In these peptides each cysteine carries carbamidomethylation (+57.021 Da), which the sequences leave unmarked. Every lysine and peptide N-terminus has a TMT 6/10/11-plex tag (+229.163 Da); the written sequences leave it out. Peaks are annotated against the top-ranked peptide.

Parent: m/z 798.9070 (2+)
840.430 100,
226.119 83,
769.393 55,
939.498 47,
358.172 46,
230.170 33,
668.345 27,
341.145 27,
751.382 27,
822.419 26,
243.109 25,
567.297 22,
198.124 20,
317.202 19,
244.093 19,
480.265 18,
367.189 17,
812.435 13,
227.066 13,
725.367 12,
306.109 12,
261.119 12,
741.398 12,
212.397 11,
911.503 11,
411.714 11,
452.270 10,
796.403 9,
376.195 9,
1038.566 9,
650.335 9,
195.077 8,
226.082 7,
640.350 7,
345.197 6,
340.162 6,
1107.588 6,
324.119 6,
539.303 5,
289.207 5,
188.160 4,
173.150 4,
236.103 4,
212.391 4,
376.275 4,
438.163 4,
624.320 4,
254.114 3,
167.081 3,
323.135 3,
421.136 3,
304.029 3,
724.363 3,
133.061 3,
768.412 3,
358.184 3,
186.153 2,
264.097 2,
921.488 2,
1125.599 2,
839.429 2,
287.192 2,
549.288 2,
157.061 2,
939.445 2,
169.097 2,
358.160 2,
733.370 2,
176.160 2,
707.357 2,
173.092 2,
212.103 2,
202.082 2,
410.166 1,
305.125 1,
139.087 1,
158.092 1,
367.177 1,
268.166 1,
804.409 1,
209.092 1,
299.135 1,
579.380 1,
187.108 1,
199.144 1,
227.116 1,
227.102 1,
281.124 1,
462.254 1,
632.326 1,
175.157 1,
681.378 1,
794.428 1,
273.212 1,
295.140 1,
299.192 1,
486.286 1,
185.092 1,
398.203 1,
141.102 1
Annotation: y1 133.06 | y2 261.12 | y3 358.17 | b1 317.20 | b2 480.27 | b3 567.30 | b4 668.35 | b5 769.39 | b6 840.43 | b7 939.50 | b8 1038.57 | b9 1125.60 | y2-H2O 243.11 | y2-NH3 244.09 | y3-H2O 340.16 | y3-NH3 341.15 | b2-H2O 462.25 | b3-H2O 549.29 | b4-H2O 650.34 | b5-H2O 751.38 | b6-H2O 822.42 | b7-H2O 921.49 | b9-H2O 1107.59 | a1 289.21 | a2 452.27 | a3 539.30 | a4 640.35 | a5 741.40 | a6 812.44 | a7 911.50 | int. VS-H2O 169.10 | int. TA 173.09 | int. VS 187.11 | int. PQ-CO 198.12 | int. VV 199.14 | int. SN 202.08 | int. NP 212.10 | int. PQ 226.12 | int. SNP-H2O 281.12 | int. SNP 299.14 | int. VSNP 398.20 | intact tag 230.17
Assignment: SYSTTAVVSNPQN
Estimated probability: 99%
Modified residues: only the fixed ones | Chemical formula: C65[13C]4H110N17[15N]O25 | Theoretical neutral mass: 1595.7994 Da | Mass error: +0.0 ppm | Intensity explained: 77% | Bond coverage: 12 of 12 | Protein: Transthyretin (Ttr, P07309) | Residues: 135-147

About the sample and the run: The specimen is from Mus musculus. Sample details: material: liver. Proteins were digested with trypsin. Tandem mass spectra were obtained on Q Exactive HF.